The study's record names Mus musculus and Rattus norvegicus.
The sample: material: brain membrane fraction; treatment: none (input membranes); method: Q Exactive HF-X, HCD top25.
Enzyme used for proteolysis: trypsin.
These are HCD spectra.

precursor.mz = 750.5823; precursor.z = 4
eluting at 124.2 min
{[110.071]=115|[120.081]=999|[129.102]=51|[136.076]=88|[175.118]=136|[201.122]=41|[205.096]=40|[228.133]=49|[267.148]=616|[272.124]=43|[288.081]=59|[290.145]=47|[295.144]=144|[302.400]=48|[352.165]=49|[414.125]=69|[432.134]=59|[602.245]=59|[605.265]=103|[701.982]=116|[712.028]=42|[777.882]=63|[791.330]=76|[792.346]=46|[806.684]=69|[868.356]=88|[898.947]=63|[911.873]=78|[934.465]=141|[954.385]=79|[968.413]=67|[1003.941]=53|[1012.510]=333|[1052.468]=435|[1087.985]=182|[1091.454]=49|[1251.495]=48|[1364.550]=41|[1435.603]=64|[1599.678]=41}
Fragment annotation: 175.118 is y(1), 290.145 is y(2), 605.265 is y(4), 791.330 is y(6), 954.385 is y(7), 1091.454 is y(8), 1251.495 is y(9), 1364.550 is y(10), 1435.603 is y(11), 868.356 is y(13)++, 911.873 is y(14)++, 968.413 is y(15)++, 1003.941 is y(16)++, 1052.468 is y(17)++, 701.982 is y(17)+++, 1087.985 is y(18)++, 295.144 is b(2), 352.165 is b(3), 267.148 is a(2), 201.122 is LS internal, 205.096 is FG internal, 272.124 is GDV internal, 288.081 is DGD internal, 110.071 is immonium H, 120.081 is immonium F, 136.076 is immonium Y, 792.346 is y(6) isotope
Possible peptides:
#1 FFGSDGDVAPALSHYALC[Carbamidomethyl]HYADWEDR - high
Modified residues: carbamidomethylation on C18
Chemical formula: C135H183N35O42S
Precursor error: +0.7 ppm
Matched intensity: 78%
Bonds covered: 17 of 25
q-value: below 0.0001